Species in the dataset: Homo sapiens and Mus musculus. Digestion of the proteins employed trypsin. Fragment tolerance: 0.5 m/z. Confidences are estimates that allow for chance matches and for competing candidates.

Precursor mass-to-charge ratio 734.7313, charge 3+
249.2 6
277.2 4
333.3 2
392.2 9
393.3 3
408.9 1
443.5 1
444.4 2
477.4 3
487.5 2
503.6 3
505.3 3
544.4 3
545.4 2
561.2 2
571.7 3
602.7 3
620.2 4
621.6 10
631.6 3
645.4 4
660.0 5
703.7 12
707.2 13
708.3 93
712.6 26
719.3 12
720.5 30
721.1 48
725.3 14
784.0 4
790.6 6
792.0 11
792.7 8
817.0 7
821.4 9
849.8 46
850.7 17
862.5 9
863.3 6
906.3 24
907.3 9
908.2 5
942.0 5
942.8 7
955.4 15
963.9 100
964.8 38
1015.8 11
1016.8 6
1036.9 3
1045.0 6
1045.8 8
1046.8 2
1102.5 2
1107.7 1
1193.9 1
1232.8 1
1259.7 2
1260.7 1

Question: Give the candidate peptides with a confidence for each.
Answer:
#1 LYDIDVAK(+43.01)VNTLIRPDGEK (confidence 90%)

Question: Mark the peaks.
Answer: a2+ = 249.2, b2+ = 277.2, b3+ = 392.2, b3+ isotope = 393.3, a4+ = 477.4, b4+ = 505.3, y10++ = 571.7, b5+ = 620.2, y11++ = 621.6, y12++ = 707.2, b6+ = 719.3, y14++ = 792.0, y15++ = 849.8, y16++ = 906.3, y17++ or b17++ = 963.9, y18++ = 1045.0

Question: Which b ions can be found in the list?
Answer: b2, b3, b4, b5 and b6.

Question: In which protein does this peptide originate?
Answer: Large ribosomal subunit protein uL23 (RPL23A, P62750, Homo sapiens), residues 116 to 134.

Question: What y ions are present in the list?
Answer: y10, y11, y12, y14, y15, y16 and y18.

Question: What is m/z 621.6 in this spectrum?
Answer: Ion: y11++. m/z: 621.6. Corresponds to the last 11 residues (VNTLIRPDGEK), charge 2+.